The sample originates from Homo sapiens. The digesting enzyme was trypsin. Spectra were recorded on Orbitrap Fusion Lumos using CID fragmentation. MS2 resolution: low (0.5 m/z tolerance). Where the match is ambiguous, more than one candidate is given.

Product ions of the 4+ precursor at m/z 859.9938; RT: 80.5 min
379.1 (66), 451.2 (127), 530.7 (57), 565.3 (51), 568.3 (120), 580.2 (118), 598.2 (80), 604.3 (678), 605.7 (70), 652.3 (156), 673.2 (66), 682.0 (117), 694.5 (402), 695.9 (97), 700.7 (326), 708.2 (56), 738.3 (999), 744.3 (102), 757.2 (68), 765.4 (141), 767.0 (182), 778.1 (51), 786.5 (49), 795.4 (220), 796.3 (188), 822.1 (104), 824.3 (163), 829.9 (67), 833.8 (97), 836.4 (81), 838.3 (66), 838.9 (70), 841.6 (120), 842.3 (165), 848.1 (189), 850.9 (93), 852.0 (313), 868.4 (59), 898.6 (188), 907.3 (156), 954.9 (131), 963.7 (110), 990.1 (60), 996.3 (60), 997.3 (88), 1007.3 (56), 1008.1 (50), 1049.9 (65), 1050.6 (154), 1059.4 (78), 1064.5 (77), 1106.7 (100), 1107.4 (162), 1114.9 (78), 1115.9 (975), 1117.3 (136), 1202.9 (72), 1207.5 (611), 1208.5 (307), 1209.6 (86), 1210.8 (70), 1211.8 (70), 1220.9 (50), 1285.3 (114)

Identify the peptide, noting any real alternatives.
(+304.21)-VK(+304.21)AENIVGLGLPDTTIPIEC(+57.02)QEK(+304.21) (confidence 99%)

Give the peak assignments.
451.2 (y1) | 580.2 (y2) | 604.3 (y7²⁺) | 682.0 (b7²⁺) | 708.2 (y3) | 767.0 (b9²⁺) | 795.4 (b10²⁺) | 836.4 (b2) | 852.0 (b11²⁺) | 868.4 (y4) | 907.3 (b3) | 997.3 (y5) | 1106.7 (b16-H2O²⁺) | 1115.9 (b16²⁺) | 1207.5 (y7) | 1208.5 (y7 M+1) | 1211.8 (b18-H2O²⁺) | 1220.9 (b18²⁺) | 1285.3 (b19²⁺)

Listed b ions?
b2, b3, b7, b9, b10, b11, b16, b18 and b19.

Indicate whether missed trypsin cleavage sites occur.
1 left uncut: after K2.